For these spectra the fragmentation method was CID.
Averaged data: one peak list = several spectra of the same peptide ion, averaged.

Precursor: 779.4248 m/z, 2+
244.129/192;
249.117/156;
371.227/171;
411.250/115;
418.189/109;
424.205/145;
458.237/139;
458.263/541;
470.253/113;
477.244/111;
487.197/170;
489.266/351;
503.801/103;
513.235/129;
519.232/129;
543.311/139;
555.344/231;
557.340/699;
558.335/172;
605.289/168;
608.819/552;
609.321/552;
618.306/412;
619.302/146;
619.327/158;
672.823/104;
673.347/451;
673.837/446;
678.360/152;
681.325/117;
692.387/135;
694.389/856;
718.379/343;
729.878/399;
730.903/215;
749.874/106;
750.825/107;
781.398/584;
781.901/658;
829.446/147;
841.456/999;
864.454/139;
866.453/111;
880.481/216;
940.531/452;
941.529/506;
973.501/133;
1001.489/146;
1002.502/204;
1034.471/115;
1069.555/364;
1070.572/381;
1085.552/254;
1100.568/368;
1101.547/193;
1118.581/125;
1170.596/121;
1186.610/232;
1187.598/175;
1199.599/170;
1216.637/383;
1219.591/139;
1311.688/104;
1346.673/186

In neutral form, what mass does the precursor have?
That works out to 1556.835 Da: (m/z − 1.00728) × 2.

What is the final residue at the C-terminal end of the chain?
Arginine (R).

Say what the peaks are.
m/z 841.456: y7
m/z 694.389: y6
m/z 557.340: y5
m/z 608.819: y10++
m/z 609.321: y10++ iso1
m/z 458.263: y4
m/z 941.529: y8 iso1
m/z 940.531: y8
m/z 673.347: y11++
m/z 618.306: b5
m/z 729.878: y12++
m/z 1216.637: y10
m/z 1070.572: y9 iso1
m/z 1100.568: b9
m/z 1069.555: y9
m/z 489.266: b4
m/z 1187.598: b10
m/z 558.335: y5 iso1
m/z 371.227: y3
m/z 1199.599: y10-NH3
m/z 619.302: b5 iso1
m/z 1001.489: b8
m/z 864.454: b7
m/z 973.501: a8
m/z 513.235: EVFH internal
m/z 519.232: LEFE internal

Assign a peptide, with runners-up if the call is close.
VLEFEVFHVSPVR (prob. 99%)

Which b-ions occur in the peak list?
b4, b5, b7, b8, b9 and b10.

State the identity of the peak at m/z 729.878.
At m/z 729.878 the ion is y12++, which denotes the last 12 residues (LEFEVFHVSPVR), charge 2+.

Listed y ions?
y3, y4, y5, y6, y7, y8, y9, y10, y11 and y12.

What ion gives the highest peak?
The m/z 841.456 peak is y7, meaning the last 7 residues (FHVSPVR), charge 1+.